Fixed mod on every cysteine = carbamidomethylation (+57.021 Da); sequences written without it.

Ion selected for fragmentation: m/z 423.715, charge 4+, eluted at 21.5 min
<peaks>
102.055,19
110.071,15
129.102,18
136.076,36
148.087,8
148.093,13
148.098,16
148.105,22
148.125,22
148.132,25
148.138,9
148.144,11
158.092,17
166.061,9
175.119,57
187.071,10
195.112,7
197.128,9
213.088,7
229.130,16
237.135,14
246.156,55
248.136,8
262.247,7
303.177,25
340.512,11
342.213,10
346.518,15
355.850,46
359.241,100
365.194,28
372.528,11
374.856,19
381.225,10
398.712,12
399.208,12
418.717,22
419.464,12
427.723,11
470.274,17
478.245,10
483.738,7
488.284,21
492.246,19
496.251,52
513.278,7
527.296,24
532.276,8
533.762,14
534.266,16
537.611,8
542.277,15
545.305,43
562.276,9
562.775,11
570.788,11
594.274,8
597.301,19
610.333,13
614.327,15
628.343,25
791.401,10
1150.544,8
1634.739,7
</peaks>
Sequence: QLRDTKEEM[+15.9949]GELAR (confident, 99%)
Modifications: oxidation on M9 | Cleavages seen: 7 of 13 | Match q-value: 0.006 | Neutral mass: 1690.831 Da | Residues the ladder does not order: Q1-D4, K6-M9
Ions assigned:
<peaks>
102.055,19 = imm(E)
110.071,15 = ?
129.102,18 = ?
136.076,36 = ?
148.087,8 = ?
148.093,13 = ?
148.098,16 = ?
148.105,22 = ?
148.125,22 = ?
148.132,25 = ?
148.138,9 = ?
148.144,11 = ?
158.092,17 = y1-NH3
166.061,9 = ?
175.119,57 = y1
187.071,10 = int(GE)
195.112,7 = ?
197.128,9 = ?
213.088,7 = ?
229.130,16 = y2-NH3
237.135,14 = ?
246.156,55 = y2
248.136,8 = b4-H2O²⁺
262.247,7 = ?
303.177,25 = ?
340.512,11 = ?
342.213,10 = y3-NH3
346.518,15 = ?
355.850,46 = ?
359.241,100 = y3
365.194,28 = ?
372.528,11 = ?
374.856,19 = ?
381.225,10 = b3-NH3
398.712,12 = ?
399.208,12 = ?
418.717,22 = ?
419.464,12 = ?
427.723,11 = b7-NH3²⁺
470.274,17 = y4-H2O
478.245,10 = ?
483.738,7 = ?
488.284,21 = y4
492.246,19 = b8-NH3²⁺
496.251,52 = b4-NH3
513.278,7 = b4
527.296,24 = y5-H2O
532.276,8 = ?
533.762,14 = ?
534.266,16 = ?
537.611,8 = ?
542.277,15 = ?
545.305,43 = y5
562.276,9 = ?
562.775,11 = ?
570.788,11 = ?
594.274,8 = b10-NH3²⁺
597.301,19 = b5-NH3
610.333,13 = ?
614.327,15 = b5
628.343,25 = y6-CH4SO
791.401,10 = ?
1150.544,8 = ?
1634.739,7 = ?
</peaks>

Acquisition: The sample analysed here came from Homo sapiens. Conditions of this sample: run type: fraction series; material: purified dynactin complex from brain; treatment: BS3 crosslinking; dose: 1.5 mM BS3; time: 2 hours crosslinking at 4 °C; extract: strong cation exchange crosslink enrichment; fraction: SCX fractions 22-23. Protein cleavage by trypsin. Instrument: Orbitrap Fusion Lumos.